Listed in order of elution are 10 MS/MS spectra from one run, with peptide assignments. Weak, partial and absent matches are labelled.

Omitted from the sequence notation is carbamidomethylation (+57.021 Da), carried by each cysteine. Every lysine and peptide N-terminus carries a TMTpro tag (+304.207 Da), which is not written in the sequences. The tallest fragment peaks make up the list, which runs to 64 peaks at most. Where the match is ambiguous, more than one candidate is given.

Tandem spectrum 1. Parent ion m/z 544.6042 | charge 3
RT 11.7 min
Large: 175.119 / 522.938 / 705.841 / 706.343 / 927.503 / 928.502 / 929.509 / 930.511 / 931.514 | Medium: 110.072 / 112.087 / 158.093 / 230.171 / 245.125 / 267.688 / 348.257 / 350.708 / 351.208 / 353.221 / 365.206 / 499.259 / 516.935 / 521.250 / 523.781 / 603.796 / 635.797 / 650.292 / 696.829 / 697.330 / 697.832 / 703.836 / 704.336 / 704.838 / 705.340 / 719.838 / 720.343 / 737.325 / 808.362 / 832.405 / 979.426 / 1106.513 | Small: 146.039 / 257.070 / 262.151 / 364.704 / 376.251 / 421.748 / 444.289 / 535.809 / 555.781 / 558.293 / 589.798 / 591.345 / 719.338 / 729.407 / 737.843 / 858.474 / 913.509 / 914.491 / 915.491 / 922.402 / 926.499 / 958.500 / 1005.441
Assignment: RTM(+15.99)NASECVSR picked at isotope +1 - 0.99
Matched intensity: 29%; Measured neutral mass: 1630.791 Da (M+1 peak); Order not fixed by the main ion series: R1-M3
Assigned peaks:
immonium R-NH3 112.087
y1-NH3 158.093
y1 175.119
y2-NH3 245.125
y2 262.151
y4 521.250
p-CH4SO^3 522.938
b7^2 555.781
b8^2 635.797
y5 650.292
b10-H2O^2 719.838
b10-H2O^2 M+1 720.343
y6 737.325
y7 808.362
y8 922.402
y9-CH4SO 1005.441

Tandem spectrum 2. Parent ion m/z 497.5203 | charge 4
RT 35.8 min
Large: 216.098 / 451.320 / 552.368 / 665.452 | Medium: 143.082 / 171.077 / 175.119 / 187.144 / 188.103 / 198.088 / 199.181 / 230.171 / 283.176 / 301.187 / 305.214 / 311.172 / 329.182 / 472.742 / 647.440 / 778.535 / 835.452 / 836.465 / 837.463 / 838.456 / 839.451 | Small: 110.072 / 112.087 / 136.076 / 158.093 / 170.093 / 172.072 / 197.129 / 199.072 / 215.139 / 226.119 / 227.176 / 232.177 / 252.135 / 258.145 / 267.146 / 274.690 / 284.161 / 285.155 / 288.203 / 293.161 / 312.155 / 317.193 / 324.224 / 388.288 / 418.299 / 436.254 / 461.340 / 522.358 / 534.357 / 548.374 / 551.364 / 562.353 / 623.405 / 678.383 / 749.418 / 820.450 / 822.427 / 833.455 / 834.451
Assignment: unknown
Measured neutral mass: 1986.052 Da

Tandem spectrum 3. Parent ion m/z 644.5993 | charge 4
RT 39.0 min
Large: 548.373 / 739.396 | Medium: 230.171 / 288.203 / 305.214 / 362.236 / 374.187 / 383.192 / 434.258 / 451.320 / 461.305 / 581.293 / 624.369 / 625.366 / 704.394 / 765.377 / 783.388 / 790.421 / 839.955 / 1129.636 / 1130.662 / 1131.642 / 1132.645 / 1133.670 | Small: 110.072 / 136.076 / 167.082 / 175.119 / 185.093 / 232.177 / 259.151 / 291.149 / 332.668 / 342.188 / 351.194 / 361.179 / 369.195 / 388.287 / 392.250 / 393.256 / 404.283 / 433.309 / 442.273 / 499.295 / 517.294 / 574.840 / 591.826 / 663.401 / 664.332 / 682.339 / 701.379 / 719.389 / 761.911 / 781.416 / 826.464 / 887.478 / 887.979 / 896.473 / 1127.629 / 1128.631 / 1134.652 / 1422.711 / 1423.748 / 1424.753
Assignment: EM(+15.99)TTIVGDGTTQEAVNKR picked at isotope +1 - 0.99
Matched intensity: 37%; Measured neutral mass: 2574.368 Da (M+1 peak); Order not fixed by the main ion series: G9-T10, Q12-K17
Assigned peaks:
y1 175.119
intact tag 305.214
b1 434.258
b2-CH4SO 517.294
y7^2 574.840
b2 581.293
y8^2 625.366
b3-H2O 664.332
b3 682.339
y10^2 704.394
b4-CH4SO 719.389
y11^2 761.911
b4-H2O 765.377
y12-H2O^2 781.416
b4 783.388
y12^2 790.421
y13^2 839.955
y14-NH3^2 887.979
b5 896.473
y7-H2O 1130.662
y7-NH3 1131.642
y7-NH3 M+1 1132.645

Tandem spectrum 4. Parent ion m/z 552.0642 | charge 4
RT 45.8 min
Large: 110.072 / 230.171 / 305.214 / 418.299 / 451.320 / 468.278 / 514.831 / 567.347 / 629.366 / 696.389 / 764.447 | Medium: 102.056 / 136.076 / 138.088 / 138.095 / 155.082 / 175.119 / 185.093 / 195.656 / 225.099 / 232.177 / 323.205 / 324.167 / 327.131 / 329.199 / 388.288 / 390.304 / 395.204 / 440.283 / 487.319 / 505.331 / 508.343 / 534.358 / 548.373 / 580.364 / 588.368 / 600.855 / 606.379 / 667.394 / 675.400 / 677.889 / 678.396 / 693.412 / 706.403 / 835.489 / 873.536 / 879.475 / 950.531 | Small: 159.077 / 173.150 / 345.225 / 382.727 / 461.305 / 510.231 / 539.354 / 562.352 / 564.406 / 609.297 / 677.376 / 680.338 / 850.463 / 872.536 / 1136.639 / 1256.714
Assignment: YVEPGPGGDPIRNPK picked at isotope +1 - 0.99
Matched intensity: 41%; Measured neutral mass: 2204.228 Da (M+1 peak); Order not fixed by the main ion series: G8-D9, P10-N13
Assigned peaks:
immonium E 102.056
immonium Y 136.076
intact tag 305.214
internal PGGD 327.131
a1 440.283
y1 451.320
b1 468.278
y6^2 514.831
a2 539.354
y2 548.373
b2 567.347
y8^2 600.855
y9^2 629.366
y10^2 677.889
y10^2 M+1 678.396
b3 696.389
y11^2 706.403
b5 850.463

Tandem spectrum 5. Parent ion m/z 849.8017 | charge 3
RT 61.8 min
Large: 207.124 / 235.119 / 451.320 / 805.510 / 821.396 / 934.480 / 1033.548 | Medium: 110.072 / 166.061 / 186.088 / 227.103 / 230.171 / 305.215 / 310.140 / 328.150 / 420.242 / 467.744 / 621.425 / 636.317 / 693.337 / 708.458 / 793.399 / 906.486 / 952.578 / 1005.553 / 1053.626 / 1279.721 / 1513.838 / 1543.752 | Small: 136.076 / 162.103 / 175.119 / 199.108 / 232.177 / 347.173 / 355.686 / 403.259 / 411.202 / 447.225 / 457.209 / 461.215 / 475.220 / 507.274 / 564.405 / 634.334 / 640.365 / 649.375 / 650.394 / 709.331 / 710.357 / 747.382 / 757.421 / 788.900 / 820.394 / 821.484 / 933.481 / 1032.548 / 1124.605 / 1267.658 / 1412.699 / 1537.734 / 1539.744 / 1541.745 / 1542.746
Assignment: DSEGQLVPHPETFPSGIK picked at isotope +1 - 0.99
Matched intensity: 83%; Measured neutral mass: 2546.383 Da (M+1 peak); Order not fixed by the main ion series: P8-H9, P10-E11
Assigned peaks:
immonium H 110.072
internal GQ 186.088
internal PE-CO 199.108
internal PH-CO 207.124
internal PE 227.103
internal PH 235.119
intact tag 305.215
internal PET-H2O 310.140
internal PET 328.150
y5^2 403.259
b1 420.242
y1 451.320
internal PHPE 461.215
internal PETF 475.220
b2 507.274
y2 564.405
y3 621.425
b9^2 634.334
b3 636.317
y9^2 640.365
b4 693.337
y4 708.458
internal PHPETF 709.331
b11^2 747.382
y11^2 757.421
b12-H2O^2 788.900
a5 793.399
y5 805.510
b5 821.396
a6 906.486
b6 934.480
y6 952.578
a7 1005.553
b7 1033.548
y7 1053.626
b9 1267.658
y9 1279.721
y11 1513.838

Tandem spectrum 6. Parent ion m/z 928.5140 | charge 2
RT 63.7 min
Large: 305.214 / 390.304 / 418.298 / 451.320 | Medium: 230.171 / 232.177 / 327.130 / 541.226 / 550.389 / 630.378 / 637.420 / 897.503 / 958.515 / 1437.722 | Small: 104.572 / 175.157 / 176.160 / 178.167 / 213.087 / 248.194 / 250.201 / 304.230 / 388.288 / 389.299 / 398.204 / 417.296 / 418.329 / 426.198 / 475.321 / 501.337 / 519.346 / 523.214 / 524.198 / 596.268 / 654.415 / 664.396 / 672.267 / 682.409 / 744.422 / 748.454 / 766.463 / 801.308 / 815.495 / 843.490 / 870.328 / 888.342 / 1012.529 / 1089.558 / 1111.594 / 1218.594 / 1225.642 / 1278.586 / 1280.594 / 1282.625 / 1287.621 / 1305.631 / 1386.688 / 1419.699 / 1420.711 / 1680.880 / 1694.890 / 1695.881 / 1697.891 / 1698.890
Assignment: LPDNVDMESVK picked at isotope +1 - 0.99
Matched intensity: 76%; Measured neutral mass: 1855.013 Da (M+1 peak); Order not fixed by the main ion series: P2-D3
Assigned peaks:
internal PD 213.087
intact tag 305.214
internal PDN 327.130
a1 390.304
b1 418.298
internal PDNV 426.198
y1 451.320
internal PDNVD 541.226
y2 550.389
b3 630.378
y3 637.420
internal PDNVDM 672.267
b4 744.422
y4-H2O 748.454
y4 766.463
a5 815.495
b5 843.490
y5 897.503
b6 958.515
y6 1012.529
b7 1089.558
y7 1111.594
b8 1218.594
y8 1225.642
b9-H2O 1287.621
b9 1305.631
b10-H2O 1386.688
y10-H2O 1419.699
y10-H2O M+1 1420.711
y10 1437.722

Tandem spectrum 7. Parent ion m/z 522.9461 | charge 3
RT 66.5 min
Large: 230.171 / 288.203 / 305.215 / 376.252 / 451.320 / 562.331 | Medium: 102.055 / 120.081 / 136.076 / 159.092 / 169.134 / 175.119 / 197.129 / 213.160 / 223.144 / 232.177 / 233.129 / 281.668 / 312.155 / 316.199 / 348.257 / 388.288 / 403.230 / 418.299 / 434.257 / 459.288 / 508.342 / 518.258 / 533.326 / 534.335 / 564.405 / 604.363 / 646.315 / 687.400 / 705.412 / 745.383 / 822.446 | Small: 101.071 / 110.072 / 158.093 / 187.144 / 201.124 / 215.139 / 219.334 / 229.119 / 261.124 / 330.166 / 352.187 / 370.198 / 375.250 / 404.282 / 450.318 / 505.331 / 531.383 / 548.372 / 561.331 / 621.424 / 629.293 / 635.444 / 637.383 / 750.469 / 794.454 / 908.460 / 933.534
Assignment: AWPYVQN(+0.98)DLR - 0.99
Matched intensity: 48%; Measured neutral mass: 1565.816 Da; Order not fixed by the main ion series: P3-Y4
Assigned peaks:
immonium Q 101.071
immonium Y 136.076
y1-NH3 158.093
immonium W 159.092
y1 175.119
internal DL-CO 201.124
internal DL 229.119
internal PY-CO 233.129
internal PY 261.124
y2 288.203
intact tag 305.215
a1 348.257
b1 376.252
y3 403.230
y4 518.258
a2 534.335
b2 562.331
y5-NH3 629.293
y5 646.315
y6 745.383
a4 794.454
b4 822.446

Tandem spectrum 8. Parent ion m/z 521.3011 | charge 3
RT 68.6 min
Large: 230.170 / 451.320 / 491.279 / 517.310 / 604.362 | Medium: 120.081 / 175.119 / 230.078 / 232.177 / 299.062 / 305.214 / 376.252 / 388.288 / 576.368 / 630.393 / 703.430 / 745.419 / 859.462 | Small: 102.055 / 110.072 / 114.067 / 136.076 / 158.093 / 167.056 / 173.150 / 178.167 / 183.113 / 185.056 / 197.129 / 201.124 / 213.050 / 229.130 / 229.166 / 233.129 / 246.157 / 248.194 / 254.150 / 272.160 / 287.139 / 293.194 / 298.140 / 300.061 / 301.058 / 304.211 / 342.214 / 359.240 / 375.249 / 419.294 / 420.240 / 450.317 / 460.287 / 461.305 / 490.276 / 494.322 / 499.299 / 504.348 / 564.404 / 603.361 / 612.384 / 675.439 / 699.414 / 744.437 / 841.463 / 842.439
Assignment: ADLVNN(+0.98)LGTIAR - 0.75; or ADLVN(+0.98)NLGTIAR - 0.25
The peaks do not settle the modification site.
Measured neutral mass: 1560.881 Da
Assigned peaks (top candidate):
y1-NH3 158.093
y1 175.119
y2-NH3 229.130
internal NN(+0.98) 230.078
y2 246.157
internal LGT-H2O 254.150
internal LGT 272.160
intact tag 305.214
y3-NH3 342.214
y3 359.240
b1 376.252
y4 460.287
b2 491.279
y5-H2O 499.299
y5 517.310
a3 576.368
b3 604.362
y6-H2O 612.384
y6 630.393
a4 675.439
b4 703.430
y7 745.419
y8-NH3 842.439
y8 859.462

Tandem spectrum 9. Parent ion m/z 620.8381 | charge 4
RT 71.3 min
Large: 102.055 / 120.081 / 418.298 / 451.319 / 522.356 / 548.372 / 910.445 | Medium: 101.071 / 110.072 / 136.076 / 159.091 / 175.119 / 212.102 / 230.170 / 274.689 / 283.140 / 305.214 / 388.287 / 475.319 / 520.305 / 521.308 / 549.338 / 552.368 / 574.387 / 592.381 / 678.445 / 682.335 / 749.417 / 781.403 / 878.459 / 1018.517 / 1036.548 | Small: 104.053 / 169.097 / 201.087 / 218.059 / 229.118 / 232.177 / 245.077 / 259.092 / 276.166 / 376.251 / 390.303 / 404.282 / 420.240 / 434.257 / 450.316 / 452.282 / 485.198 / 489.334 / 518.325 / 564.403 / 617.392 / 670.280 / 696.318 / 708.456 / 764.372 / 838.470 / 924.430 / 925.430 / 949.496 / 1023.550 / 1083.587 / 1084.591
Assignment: LMAEEASLPNASDQGLPK picked at isotope +1 - 0.45; or LMAEEASLPN(+0.98)ASDQGLPK - 0.35; or LMAEEASLPNASDQ(+0.98)GLPK - 0.10
The 1 Da shift has two readings: isotope or deamidation.
Measured neutral mass: 2479.323 Da (M+1 peak)
Assigned peaks (top candidate):
immonium Q 101.071
immonium E 102.055
immonium M 104.053
y2^2 274.689
internal PNA 283.140
intact tag 305.214
a1 390.303
b1 418.298
y1 451.319
internal PNASD 485.198
y2 548.372
b2 549.338
a3 592.381
b4 749.417
b5 878.459
b6 949.496
b7-H2O 1018.517

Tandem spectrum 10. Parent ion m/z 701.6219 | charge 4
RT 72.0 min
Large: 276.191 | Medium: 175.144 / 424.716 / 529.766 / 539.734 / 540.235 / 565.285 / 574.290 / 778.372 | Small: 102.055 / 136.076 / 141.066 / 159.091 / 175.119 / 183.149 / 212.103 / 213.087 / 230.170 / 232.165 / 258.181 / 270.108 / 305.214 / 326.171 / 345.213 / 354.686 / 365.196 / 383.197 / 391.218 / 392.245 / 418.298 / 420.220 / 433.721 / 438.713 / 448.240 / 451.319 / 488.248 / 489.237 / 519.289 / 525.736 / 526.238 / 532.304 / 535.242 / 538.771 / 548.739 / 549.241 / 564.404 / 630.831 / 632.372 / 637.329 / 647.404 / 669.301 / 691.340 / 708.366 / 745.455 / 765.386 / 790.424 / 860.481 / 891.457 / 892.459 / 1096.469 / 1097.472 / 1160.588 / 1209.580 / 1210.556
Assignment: AHTDM(+15.99)VTAIATPIDNADIIVSASR picked at isotope +1 - 0.99
Matched intensity: 20%; Measured neutral mass: 2802.458 Da (M+1 peak); Order not fixed by the main ion series: A1-D4, A10-I13, D14-A16, S21-S23
Assigned peaks:
y1 175.119
intact tag 305.214
internal PID 326.171
b4^2 365.196
y4 420.220
b5^2 438.713
b6^2 488.248
y5 519.289
b7-H2O^2 529.766
b7^2 538.771
b8-H2O^2 565.285
b8^2 574.290
b9^2 630.831
y6 632.372
y7 745.455
y8 860.481
y11 1160.588

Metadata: Material from Arabidopsis thaliana was analysed. Nine-day-old seedlings were lysed in SDT buffer, digested with trypsin by FASP, and 100 µg peptides per sample were TMT-labelled. The pooled peptides were fractionated and analysed by LC-MS/MS on a Q Exactive HF. Recorded for this sample: material: seedlings; medium: MS solid medium. Protein digestion was performed with trypsin. Fragmentation by HCD; spectra measured on Q Exactive HF.